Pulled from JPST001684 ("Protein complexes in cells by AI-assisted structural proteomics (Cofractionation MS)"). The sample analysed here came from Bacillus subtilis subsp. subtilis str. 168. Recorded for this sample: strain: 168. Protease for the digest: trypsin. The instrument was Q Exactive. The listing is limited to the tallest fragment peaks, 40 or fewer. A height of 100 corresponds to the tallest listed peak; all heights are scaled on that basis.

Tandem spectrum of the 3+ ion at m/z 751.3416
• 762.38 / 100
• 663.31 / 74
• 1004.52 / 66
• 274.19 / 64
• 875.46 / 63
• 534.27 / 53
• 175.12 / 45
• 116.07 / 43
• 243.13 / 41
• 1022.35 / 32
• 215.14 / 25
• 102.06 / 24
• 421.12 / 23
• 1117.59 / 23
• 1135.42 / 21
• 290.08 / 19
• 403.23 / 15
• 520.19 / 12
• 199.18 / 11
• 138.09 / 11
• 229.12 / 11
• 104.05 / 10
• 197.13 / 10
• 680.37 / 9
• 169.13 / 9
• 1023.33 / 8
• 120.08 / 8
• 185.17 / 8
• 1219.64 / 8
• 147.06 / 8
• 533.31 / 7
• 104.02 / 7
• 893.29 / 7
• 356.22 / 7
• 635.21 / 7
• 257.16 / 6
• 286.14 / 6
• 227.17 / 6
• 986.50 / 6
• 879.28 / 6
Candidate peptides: unidentified